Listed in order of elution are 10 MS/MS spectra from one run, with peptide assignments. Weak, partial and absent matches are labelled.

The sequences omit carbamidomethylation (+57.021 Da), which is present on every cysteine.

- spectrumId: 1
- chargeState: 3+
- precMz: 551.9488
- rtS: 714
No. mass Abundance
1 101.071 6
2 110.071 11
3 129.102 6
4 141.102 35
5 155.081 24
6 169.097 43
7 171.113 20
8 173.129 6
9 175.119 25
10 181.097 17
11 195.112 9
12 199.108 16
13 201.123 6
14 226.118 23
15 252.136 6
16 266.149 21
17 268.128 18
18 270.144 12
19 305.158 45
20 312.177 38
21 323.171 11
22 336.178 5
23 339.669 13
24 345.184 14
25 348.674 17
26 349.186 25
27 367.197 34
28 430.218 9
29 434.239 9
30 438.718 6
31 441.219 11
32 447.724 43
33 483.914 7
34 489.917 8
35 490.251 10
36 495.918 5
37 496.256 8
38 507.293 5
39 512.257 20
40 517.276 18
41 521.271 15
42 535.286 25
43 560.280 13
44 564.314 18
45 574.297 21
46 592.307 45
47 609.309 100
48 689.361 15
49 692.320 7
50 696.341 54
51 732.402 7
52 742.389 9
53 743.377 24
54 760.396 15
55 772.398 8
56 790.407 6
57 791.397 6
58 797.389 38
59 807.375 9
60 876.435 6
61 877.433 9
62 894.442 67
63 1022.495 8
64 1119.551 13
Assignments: 110.071 (H immonium); 141.102 (a2); 155.081 (internal-PG); 169.097 (b2); 171.113 (internal-TP-CO); 175.119 (y1); 181.097 (internal-TP-H2O); 195.112 (internal-PP); 199.108 (internal-TP); 226.118 (internal-PGA); 252.136 (internal-PAT-H2O); 266.149 (b3); 270.144 (internal-PAT); 305.158 (y5(2+)); 312.177 (y2); 323.171 (internal-PGAP); 339.669 (y6-H2O(2+)); 348.674 (y6(2+)); 367.197 (internal-PPAT); 434.239 (b5); 438.718 (y8-H2O(2+)); 441.219 (y3); 447.724 (y8(2+)); 495.918 (y15(3+)); 496.256 (y15(3+) 13C); 507.293 (a6); 512.257 (y4); 517.276 (b6-H2O); 521.271 (internal-PPATPG); 535.286 (b6); 560.280 (y11(2+)); 609.309 (y5); 689.361 (b8); 696.341 (y6); 732.402 (a9); 742.389 (b9-H2O); 743.377 (y15(2+)); 760.396 (b9); 797.389 (y7); 876.435 (y8-H2O); 894.442 (y8); 1022.495 (y10); 1119.551 (y11)
Best match: PAPPATPGAPTSPAEHR
Certainty: 0.99
Calculated monoisotopic mass: 1652.8271 Da | Error: -1.5 ppm | Bond coverage: 14 of 16 | Neutral mass: 1652.825 Da

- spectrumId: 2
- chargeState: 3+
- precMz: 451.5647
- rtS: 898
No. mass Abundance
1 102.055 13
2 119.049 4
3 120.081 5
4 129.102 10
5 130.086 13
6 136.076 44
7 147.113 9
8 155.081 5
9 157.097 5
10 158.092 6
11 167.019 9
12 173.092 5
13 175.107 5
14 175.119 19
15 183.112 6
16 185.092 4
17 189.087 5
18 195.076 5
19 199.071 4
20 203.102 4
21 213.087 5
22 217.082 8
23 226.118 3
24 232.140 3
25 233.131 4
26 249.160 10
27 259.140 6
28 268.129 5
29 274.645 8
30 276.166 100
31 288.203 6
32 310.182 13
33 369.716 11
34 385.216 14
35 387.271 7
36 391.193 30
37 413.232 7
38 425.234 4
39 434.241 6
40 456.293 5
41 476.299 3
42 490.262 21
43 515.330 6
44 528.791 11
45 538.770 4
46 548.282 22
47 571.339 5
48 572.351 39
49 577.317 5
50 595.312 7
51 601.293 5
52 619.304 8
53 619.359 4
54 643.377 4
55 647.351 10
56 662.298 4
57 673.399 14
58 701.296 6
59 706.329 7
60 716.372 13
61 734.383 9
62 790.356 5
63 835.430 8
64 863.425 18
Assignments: 102.055 (E immonium); 136.076 (Y immonium); 158.092 (y1-NH3); 175.119 (y1); 189.087 (internal-SE-CO); 199.071 (internal-SE-H2O); 217.082 (internal-SE); 249.160 (a2); 274.645 (b4(2+)); 276.166 (y2); 391.193 (y3); 490.262 (y4); 538.770 (y9(2+)); 548.282 (b4); 595.312 (y10(2+)); 601.293 (y5-H2O); 619.304 (y5); 619.359 (a5); 647.351 (b5); 706.329 (y6); 716.372 (b6-H2O); 734.383 (b6); 835.430 (a7); 863.425 (b7)
Best match: YLRDVSEVDTR
Certainty: 0.99
Calculated monoisotopic mass: 1351.6732 Da | Error: -0.7 ppm | Bond coverage: 9 of 10 | Neutral mass: 1351.672 Da

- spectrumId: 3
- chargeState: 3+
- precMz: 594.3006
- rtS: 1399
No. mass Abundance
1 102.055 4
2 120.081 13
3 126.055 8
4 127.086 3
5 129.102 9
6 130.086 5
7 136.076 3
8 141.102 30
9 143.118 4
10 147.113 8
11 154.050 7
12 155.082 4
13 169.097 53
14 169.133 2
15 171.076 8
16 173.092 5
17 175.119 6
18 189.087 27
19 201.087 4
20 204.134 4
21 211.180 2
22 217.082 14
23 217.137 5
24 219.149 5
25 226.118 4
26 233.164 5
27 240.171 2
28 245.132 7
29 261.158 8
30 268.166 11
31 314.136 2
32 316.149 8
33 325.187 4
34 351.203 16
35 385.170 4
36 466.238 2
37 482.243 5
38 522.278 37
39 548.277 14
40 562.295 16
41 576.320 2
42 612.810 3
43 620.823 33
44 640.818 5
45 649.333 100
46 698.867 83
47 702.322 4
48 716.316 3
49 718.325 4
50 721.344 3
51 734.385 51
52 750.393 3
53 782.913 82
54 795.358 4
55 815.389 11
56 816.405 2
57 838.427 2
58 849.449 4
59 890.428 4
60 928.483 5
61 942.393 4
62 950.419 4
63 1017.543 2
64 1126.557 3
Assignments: 102.055 (E immonium); 127.086 (internal-GP-CO); 141.102 (internal-PA-CO); 155.082 (internal-GP); 169.097 (internal-PA); 175.119 (y1); 189.087 (a2); 217.082 (b2); 268.166 (internal-PAV); 314.136 (b3); 325.187 (internal-PAVG); 351.203 (internal-VGPP); 385.170 (b4); 522.278 (y16(3+)); 548.277 (y5); 620.823 (y12(2+)); 640.818 (y13-NH3(2+)); 649.333 (y13(2+)); 698.867 (y14(2+)); 702.322 (y7-H2O); 734.385 (y15(2+)); 782.913 (y16(2+)); 838.427 (y17-H2O(2+)); 890.428 (y9); 1126.557 (y11-NH3)
Best match: SEPAVGPPRGLGDQSASR
Certainty: 0.90
Calculated monoisotopic mass: 1779.8864 Da | Error: -3.6 ppm | Bond coverage: 8 of 17 | Neutral mass: 1779.880 Da

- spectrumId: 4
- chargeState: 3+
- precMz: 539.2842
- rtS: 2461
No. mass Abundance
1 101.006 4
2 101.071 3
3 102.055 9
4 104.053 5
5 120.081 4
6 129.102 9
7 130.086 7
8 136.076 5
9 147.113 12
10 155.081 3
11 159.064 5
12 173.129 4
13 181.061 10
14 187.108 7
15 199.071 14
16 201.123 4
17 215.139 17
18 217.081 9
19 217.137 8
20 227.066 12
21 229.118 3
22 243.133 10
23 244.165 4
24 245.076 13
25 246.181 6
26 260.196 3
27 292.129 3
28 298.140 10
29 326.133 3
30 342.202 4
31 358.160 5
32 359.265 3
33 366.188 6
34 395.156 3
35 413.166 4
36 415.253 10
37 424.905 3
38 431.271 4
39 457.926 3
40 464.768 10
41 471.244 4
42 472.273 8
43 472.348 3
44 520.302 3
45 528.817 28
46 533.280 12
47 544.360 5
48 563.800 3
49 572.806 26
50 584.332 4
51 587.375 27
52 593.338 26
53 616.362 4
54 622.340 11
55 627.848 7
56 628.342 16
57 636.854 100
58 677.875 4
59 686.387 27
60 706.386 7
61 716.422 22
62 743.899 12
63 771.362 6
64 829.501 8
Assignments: 101.071 (Q immonium); 102.055 (a1); 129.102 (y1-H2O); 130.086 (y1-NH3); 147.113 (y1); 187.108 (internal-VS); 215.139 (internal-EL-CO); 217.081 (a2); 227.066 (b2-H2O); 243.133 (internal-EL); 245.076 (b2); 326.133 (b3-H2O); 413.166 (b4-H2O); 424.905 (y10(3+)); 431.271 (y3); 457.926 (y11(3+)); 472.273 (y7(2+)); 520.302 (y8-NH3(2+)); 528.817 (y8(2+)); 533.280 (precursor-H2O(3+)); 544.360 (y4); 584.332 (y9-H2O(2+)); 593.338 (y9(2+)); 627.848 (y10-H2O(2+)); 628.342 (y10-NH3(2+)); 636.854 (y10(2+)); 677.875 (y11-NH3(2+)); 686.387 (y11(2+)); 743.899 (y12(2+))
Best match: EDVSELRNELQRK
Certainty: 0.98
Calculated monoisotopic mass: 1614.8325 Da | Error: -1.1 ppm | Bond coverage: 9 of 12 | Neutral mass: 1614.831 Da

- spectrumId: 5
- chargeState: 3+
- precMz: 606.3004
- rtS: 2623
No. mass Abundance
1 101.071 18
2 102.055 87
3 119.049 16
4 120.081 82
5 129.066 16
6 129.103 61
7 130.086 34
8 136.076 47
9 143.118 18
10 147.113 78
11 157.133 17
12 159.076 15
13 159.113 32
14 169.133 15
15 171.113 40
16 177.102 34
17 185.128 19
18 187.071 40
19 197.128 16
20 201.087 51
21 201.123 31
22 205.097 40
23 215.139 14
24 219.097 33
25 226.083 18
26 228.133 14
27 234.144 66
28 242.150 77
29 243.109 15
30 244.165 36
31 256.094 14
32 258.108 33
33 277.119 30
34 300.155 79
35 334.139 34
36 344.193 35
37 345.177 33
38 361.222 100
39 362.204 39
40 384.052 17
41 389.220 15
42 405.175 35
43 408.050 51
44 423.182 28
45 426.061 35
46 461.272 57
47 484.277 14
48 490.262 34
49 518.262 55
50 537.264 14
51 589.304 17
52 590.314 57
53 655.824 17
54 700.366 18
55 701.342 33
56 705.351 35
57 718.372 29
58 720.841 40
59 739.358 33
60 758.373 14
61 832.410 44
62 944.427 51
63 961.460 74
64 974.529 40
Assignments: 101.071 (Q immonium); 102.055 (E immonium); 129.103 (y1-H2O); 130.086 (y1-NH3); 143.118 (a2); 147.113 (y1); 171.113 (b2); 234.144 (y2); 242.150 (internal-LAG); 258.108 (internal-AGE); 300.155 (b3); 344.193 (y3-H2O); 345.177 (y3-NH3); 362.204 (y3); 461.272 (y4); 484.277 (b5); 590.314 (y5); 700.366 (y6-H2O); 701.342 (y6-NH3); 718.372 (y6); 739.358 (b8-H2O); 832.410 (y7); 944.427 (y8-NH3); 961.460 (y8)
Best match: LGELAGESVENQEVQSK
Certainty: 0.99
Calculated monoisotopic mass: 1815.8850 Da | Error: -3.1 ppm | Bond coverage: 11 of 16 | Neutral mass: 1815.879 Da

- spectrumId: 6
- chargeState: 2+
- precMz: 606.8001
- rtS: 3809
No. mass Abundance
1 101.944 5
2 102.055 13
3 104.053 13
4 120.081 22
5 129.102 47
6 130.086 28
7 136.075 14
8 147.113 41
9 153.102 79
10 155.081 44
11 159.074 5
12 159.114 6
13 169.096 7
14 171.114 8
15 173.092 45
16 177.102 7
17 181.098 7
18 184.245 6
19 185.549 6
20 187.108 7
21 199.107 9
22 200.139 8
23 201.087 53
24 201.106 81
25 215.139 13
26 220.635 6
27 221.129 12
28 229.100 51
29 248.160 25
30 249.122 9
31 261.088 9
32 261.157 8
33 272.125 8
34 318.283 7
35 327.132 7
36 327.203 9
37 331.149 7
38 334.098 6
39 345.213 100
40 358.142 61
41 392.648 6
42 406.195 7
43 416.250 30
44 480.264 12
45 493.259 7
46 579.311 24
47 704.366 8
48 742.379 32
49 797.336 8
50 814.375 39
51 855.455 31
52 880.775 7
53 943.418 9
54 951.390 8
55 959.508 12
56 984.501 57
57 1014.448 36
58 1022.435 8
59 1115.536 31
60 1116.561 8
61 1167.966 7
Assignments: 102.055 (E immonium); 104.053 (M immonium); 129.102 (y1-H2O); 130.086 (y1-NH3); 136.075 (Y immonium); 147.113 (y1); 169.096 (internal-AP); 171.114 (internal-PT-CO); 181.098 (internal-PT-H2O); 199.107 (internal-PT); 201.106 (a2); 229.100 (b2); 248.160 (y2); 261.088 (internal-ME); 327.132 (internal-YY); 327.203 (y3-H2O); 345.213 (y3); 358.142 (b3); 406.195 (internal-ELY); 416.250 (y4); 579.311 (y5); 742.379 (y6); 855.455 (y7); 984.501 (y8); 1115.536 (y9)
Best match: PMELYYAPTK
Certainty: 0.99
Calculated monoisotopic mass: 1211.5896 Da | Error: -3.3 ppm | Bond coverage: 9 of 9 | Neutral mass: 1211.586 Da

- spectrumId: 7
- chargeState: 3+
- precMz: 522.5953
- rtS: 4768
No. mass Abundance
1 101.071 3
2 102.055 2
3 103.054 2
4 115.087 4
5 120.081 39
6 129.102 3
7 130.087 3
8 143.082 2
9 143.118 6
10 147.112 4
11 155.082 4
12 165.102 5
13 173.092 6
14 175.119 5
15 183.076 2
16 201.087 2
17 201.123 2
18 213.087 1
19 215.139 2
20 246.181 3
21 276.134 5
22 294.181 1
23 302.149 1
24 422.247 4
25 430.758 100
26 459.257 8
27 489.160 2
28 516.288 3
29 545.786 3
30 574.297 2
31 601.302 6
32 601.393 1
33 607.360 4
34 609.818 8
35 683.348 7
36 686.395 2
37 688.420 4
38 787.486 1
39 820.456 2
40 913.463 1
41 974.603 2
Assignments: 101.071 (Q immonium); 102.055 (a1); 120.081 (F immonium); 165.102 (y3-H2O(2+)); 173.092 (a2); 175.119 (y1); 183.076 (b2-H2O); 201.087 (b2); 213.087 (internal-DP); 215.139 (internal-LT); 276.134 (internal-FQ); 422.247 (y7-NH3(2+)); 430.758 (y7(2+)); 545.786 (y9(2+)); 601.302 (y10-NH3(2+)); 607.360 (y5); 609.818 (y10(2+)); 683.348 (y11(2+)); 686.395 (internal-PRFLTA)
Best match: EAFQDDPRFLTAR
Certainty: 0.99
Calculated monoisotopic mass: 1564.7634 Da | Error: +0.4 ppm | Bond coverage: 6 of 12 | Neutral mass: 1564.764 Da

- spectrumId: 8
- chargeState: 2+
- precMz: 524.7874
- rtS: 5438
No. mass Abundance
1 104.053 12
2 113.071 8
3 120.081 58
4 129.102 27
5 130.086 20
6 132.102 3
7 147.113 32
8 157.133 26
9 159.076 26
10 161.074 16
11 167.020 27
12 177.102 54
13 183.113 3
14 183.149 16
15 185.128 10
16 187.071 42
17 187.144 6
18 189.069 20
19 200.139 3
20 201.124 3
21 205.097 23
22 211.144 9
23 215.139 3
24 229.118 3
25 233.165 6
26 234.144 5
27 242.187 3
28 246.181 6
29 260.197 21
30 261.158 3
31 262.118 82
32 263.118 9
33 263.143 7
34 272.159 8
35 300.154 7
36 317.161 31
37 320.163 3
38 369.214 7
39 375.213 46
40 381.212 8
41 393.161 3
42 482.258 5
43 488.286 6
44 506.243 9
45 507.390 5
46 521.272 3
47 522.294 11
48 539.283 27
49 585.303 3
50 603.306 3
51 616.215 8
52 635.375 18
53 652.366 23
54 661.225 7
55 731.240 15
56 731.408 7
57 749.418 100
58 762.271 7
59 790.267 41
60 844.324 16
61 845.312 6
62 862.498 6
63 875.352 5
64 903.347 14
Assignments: 120.081 (F immonium); 129.102 (y1-H2O); 130.086 (y1-NH3); 147.113 (y1); 157.133 (internal-AL-CO); 159.076 (a2); 183.149 (internal-LP-CO); 185.128 (internal-AL); 187.071 (b2); 211.144 (internal-LP); 234.144 (y2); 272.159 (a3); 300.154 (b3); 369.214 (internal-PLGT); 375.213 (y7(2+)); 381.212 (y3); 482.258 (y4); 521.272 (y5-H2O); 539.283 (y5); 652.366 (y6); 731.408 (y7-H2O); 749.418 (y7); 862.498 (y8)
Best match: DALPLGTFSK
Certainty: 0.99
Calculated monoisotopic mass: 1047.5601 Da | Error: +0.2 ppm | Bond coverage: 8 of 9 | Neutral mass: 1047.560 Da

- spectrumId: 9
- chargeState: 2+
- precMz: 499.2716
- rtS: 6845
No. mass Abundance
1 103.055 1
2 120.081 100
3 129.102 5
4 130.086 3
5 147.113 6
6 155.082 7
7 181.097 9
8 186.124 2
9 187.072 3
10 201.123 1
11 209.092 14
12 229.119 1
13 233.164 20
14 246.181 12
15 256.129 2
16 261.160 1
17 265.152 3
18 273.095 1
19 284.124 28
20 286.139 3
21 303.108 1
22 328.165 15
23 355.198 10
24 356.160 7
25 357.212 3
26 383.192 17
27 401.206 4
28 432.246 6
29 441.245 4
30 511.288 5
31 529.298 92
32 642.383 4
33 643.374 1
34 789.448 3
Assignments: 120.081 (F immonium); 129.102 (y1-H2O); 130.086 (y1-NH3); 147.113 (y1); 155.082 (internal-PG); 181.097 (a2); 187.072 (internal-GE); 201.123 (internal-EV-CO); 209.092 (b2); 229.119 (internal-EV); 233.164 (internal-FL-CO); 246.181 (y2); 261.160 (internal-FL); 265.152 (y5(2+)); 284.124 (internal-PGE); 286.139 (internal-GEV); 328.165 (a3); 356.160 (b3); 357.212 (y3-H2O); 383.192 (internal-PGEV); 432.246 (y4); 511.288 (y5-H2O); 529.298 (y5); 642.383 (y6); 789.448 (y7)
Best match: [-17.0265]-QPFLPGEVK
Certainty: 0.99
Calculated monoisotopic mass: 996.5280 Da | Error: +0.6 ppm | Bond coverage: 6 of 8 | Neutral mass: 996.529 Da

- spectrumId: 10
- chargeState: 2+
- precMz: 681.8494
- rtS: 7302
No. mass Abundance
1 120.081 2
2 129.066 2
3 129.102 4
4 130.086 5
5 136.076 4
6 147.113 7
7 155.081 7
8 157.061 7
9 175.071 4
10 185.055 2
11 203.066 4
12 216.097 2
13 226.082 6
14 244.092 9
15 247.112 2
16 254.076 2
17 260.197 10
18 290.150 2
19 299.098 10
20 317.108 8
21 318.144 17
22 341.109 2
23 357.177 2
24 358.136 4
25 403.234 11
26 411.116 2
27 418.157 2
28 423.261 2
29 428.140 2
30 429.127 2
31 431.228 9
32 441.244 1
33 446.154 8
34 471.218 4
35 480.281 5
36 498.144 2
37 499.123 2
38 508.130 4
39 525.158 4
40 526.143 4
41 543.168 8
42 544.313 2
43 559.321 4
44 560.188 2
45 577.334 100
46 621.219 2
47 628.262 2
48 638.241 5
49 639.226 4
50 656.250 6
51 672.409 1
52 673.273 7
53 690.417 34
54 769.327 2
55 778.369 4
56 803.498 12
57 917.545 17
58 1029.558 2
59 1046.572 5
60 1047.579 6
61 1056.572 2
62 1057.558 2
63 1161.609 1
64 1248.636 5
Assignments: 129.102 (y1-H2O); 130.086 (y1-NH3); 136.076 (Y immonium); 147.113 (y1); 155.081 (internal-PG); 175.071 (internal-SN[+0.9840]-CO); 185.055 (b2-NH3); 203.066 (internal-SN[+0.9840]); 216.097 (internal-EN-CO); 226.082 (internal-EN-H2O); 244.092 (internal-EN); 260.197 (y2); 299.098 (b3-H2O); 317.108 (b3); 318.144 (internal-PGY); 357.177 (internal-ENL); 418.157 (a4); 423.261 (y3); 428.140 (b4-H2O); 429.127 (b4-NH3); 431.228 (internal-LPGY); 446.154 (b4); 480.281 (y4); 543.168 (b5-NH3); 560.188 (b5); 577.334 (y5); 656.250 (b6-NH3); 673.273 (b6); 690.417 (y6); 769.327 (b7-NH3); 803.498 (y7); 917.545 (y8); 1029.558 (y9-NH3); 1046.572 (y9); 1047.579 (y9 13C); 1161.609 (y10); 1248.636 (y11)
Best match: NSN[+0.9840]ENLLPGYLK
Certainty: 0.55
Also possible: N[+0.9840]SNENLLPGYLK (0.45)
Same sequence; the site is what is uncertain.
Neutral mass: 1361.684 Da

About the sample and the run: The sample analysed here came from Homo sapiens. Conditions of this sample: method: Q Exactive, LC-MS/MS. Proteins were cut into peptides with trypsin. The experiment used HCD for fragmentation.